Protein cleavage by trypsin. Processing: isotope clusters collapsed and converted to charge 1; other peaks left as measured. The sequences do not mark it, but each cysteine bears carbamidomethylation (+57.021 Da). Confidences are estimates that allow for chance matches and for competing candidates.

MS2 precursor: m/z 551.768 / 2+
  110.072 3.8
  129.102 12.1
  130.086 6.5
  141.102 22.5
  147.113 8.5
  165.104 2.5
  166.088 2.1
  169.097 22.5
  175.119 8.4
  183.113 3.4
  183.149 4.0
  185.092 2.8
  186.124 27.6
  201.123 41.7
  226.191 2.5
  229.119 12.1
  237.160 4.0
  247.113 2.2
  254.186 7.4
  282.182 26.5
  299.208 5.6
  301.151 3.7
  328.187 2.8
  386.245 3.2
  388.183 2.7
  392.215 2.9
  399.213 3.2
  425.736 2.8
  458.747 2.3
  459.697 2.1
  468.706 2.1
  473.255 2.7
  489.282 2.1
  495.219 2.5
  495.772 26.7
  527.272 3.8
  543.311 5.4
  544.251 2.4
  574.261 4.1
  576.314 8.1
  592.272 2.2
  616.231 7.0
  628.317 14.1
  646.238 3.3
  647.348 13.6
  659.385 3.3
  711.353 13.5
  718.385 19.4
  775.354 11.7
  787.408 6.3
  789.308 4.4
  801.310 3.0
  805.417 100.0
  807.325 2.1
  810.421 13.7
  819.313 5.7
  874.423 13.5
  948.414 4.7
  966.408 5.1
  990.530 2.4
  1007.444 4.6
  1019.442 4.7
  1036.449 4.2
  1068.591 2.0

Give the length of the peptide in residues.
It has 9 residues.

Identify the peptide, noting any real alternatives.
{"DIVM(ox)TQSHR": 0.99}

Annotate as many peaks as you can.
m/z 175.119: y1 +R
m/z 399.213: y3 +SH
m/z 527.272: y4 +Q
m/z 628.317: y5 +T
m/z 775.354: y6 +M(ox)
m/z 388.183: y6(2+)
m/z 874.423: y7 +V
m/z 229.119: b2 +DI
m/z 328.187: b3 +V
m/z 711.353: y6-CH4SO
m/z 810.421: y7-CH4SO
m/z 201.123: a2
m/z 110.072: Imm-H